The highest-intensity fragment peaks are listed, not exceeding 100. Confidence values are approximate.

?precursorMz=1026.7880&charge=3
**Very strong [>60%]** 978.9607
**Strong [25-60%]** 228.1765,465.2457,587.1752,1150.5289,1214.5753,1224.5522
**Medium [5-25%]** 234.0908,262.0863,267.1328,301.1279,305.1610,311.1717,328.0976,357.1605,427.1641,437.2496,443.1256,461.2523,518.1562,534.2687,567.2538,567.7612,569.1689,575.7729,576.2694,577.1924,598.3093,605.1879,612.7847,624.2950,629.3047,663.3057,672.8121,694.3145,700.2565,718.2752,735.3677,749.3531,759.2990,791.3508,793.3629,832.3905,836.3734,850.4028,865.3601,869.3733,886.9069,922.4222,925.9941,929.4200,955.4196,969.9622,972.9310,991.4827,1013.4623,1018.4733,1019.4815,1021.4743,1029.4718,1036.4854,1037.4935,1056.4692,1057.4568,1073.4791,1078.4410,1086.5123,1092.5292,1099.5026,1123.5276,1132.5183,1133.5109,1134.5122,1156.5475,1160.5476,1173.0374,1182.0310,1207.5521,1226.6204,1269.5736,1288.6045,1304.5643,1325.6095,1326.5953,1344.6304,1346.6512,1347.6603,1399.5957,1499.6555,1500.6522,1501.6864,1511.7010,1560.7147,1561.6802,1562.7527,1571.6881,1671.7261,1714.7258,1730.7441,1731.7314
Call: C[+39.9949]TTDGSLFRISWC[+57.0215]SVTPNYDHHGAWK - 0.70
Observed mass: 3077.342 Da
Annotation:
461.2523	y4
598.3093	y5
735.3677	y6
850.4028	y7
1013.4623	y8
1224.5522	y10
612.7847	y10++
1325.6095	y11
663.3057	y11++
1511.7010	y13
1671.7261	y14
836.3734	y14++
929.4200	y15++
972.9310	y16++
1029.4718	y17++
518.1562	b5
605.1879	b6
718.2752	b7
1134.5122	b10
567.7612	b10++
832.3905	y7-H2O
328.0976	b3-H2O
443.1256	b4-H2O
587.1752	b6-H2O
700.2565	b7-H2O
577.1924	a6

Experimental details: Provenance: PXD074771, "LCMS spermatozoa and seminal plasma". The sample originates from Equus caballus. Sample conditions: material: seminal plasma. The peptides come from proteins digested with trypsin. Measured on Q Exactive HF (HCD).